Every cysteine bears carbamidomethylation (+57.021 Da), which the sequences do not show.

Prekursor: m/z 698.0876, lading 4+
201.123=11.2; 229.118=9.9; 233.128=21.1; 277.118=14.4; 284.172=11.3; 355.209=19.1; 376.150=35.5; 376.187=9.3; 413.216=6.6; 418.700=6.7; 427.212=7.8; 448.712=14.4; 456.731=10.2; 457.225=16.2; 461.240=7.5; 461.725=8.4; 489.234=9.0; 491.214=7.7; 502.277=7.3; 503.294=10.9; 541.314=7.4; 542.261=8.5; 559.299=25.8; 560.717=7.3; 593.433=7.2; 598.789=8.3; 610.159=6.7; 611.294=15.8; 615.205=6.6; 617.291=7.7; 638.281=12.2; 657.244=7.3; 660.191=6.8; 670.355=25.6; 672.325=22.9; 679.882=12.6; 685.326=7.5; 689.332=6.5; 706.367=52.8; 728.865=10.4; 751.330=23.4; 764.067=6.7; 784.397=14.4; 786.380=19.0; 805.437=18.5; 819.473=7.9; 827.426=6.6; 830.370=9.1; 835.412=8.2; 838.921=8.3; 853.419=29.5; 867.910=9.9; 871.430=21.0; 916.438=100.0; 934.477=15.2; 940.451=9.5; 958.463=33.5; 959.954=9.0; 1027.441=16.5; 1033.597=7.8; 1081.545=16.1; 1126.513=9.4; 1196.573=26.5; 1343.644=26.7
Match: KPPAFENSSPYDLFDFEVFGFAHK
Certainty: 0.99
Modifications: none
Monoisotopic mass: 2788.3173 Da
Precursor mass error: +1.4 ppm
Intensity explained: 73%
Bonds covered: 18 of 23
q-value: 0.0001
Source protein: Protein SEY1 homolog (TGME49_314970, S8G2I6)
Location: 221-244
Species: Toxoplasma gondii
Neutral mass: 2788.321 Da
Order not fixed by the main ion series: K1-F5, H23-K24
Peak labels: 916.438: y15++, 706.367: y6+, 376.150: int. PYD, 958.463: b9+, 853.419: b8-H2O+, 1343.644: y11+, 1196.573: y10+, 559.299: y5+, 670.355: b6+, 751.330: int. PYDLFD, 672.325: y11++, 871.430: b8+, 355.209: y3+, 786.380: y13++, 805.437: y7+, 1081.545: y9+, 611.294: y15+++, 934.477: y8+, 277.118: int. FE, 784.397: b7+, 284.172: y2+, 201.123: int. DL-CO, 728.865: y12++, 867.910: y14++, 229.118: int. DL, 940.451: b9-H2O+, 376.187: int. DLF, 489.234: int. PYDL, 959.954: y16++, 542.261: int. PPAFE, 598.789: y10++, 427.212: b8-H2O++, 491.214: int. DLFD, 541.314: b5+, 502.277: y4+, 413.216: int. PPAF

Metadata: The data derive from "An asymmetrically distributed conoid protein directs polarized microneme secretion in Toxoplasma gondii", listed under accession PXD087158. Species sampled: Toxoplasma gondii ME49. Sample details: extract: streptavidin enrichment of biotinylated proteins, in-gel tryptic digest. Proteins were subjected to digestion with trypsin.